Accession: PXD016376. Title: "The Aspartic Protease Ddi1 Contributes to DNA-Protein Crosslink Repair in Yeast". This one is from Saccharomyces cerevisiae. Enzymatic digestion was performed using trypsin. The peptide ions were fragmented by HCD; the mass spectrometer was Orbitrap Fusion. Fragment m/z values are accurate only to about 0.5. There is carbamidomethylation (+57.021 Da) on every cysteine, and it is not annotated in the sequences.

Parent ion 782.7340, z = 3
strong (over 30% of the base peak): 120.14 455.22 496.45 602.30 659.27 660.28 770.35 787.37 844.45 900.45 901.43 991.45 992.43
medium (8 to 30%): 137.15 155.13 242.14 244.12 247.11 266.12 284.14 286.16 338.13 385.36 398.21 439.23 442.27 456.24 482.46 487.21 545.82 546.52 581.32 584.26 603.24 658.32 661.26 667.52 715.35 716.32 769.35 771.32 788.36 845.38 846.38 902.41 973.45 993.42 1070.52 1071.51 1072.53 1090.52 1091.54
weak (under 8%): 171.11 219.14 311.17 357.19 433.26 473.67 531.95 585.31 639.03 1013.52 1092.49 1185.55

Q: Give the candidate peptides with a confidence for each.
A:
1) SIHTYIEFVADGLLQGFGNEK(+8.01) (confidence 99%)

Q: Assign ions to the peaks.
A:
- immonium F, 120.14
- y1-H2O+, 137.15
- y1+, 155.13
- y4-H2O++, 219.14
- y2-H2O+, 266.12
- y2+, 284.14
- b3+, 338.13
- y3+, 398.21
- b4+, 439.23
- y4+, 455.22
- y4+ isotope, 456.24
- b8++, 496.45
- b9++, 545.82
- b10++, 581.32
- y5+ or b5+, 602.30
- b11++, 639.03
- b12-H2O++, 658.32
- y6+, 659.27
- y6+ isotope, 660.28
- b12++, 667.52
- b6+, 715.35
- b6+ isotope, 716.32
- y7-H2O+, 769.35
- y7-NH3+, 770.35
- y7-NH3+ isotope, 771.32
- y7+, 787.37
- y7+ isotope, 788.36
- b7+ or b15++, 844.45
- y8+, 900.45
- y8+ isotope, 901.43
- b8-H2O+, 973.45
- b8+, 991.45
- b8+ isotope, 992.43
- y9+, 1013.52
- y10+, 1070.52
- y10+ isotope, 1071.51
- b9+, 1090.52
- b9+ isotope, 1091.54
- y11+, 1185.55

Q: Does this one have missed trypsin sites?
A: Missed cleavages: none.